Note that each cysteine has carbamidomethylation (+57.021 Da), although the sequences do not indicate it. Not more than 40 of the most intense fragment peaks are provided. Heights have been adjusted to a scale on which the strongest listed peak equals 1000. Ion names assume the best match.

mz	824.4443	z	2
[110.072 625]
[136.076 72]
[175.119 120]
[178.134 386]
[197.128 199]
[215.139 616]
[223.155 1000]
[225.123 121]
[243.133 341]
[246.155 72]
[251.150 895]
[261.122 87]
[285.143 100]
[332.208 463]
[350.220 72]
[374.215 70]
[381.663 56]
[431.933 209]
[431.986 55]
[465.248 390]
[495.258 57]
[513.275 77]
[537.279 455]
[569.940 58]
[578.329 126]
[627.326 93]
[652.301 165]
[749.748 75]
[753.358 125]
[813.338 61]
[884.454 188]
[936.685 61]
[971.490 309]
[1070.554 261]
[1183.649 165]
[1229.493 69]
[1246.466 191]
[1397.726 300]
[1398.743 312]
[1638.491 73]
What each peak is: 513.28 is y5, 627.33 is y6 +N, 884.45 is y9 +GSL, 971.49 is y10 +S, 1070.55 is y11 +V, 1183.65 is y12 +I, 1397.73 is y14 +VN(deam), 251.15 is b2 +HI, 350.22 is b3 +V, 465.25 is b4 +N(deam), 578.33 is b5 +I, 495.26 is y5-18, 332.21 is b3-18, 223.16 is a2, 110.07 is Imm-H
Best hit: HIVN(deam)IVSGSLNHAASK
Probability correct: 99%
Modifications: deamidation on N4
Formula: C71H118N22O23
Monoisotopic mass: 1646.8740 Da
Mass error: +0.0 ppm
Protein match: Serine--tRNA ligase, cytoplasmic (SARS1, P49591)
Position in protein: 360-375
Measured neutral mass: 1646.874 Da

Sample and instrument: Organism of origin: Homo sapiens. Dissociation method: HCD.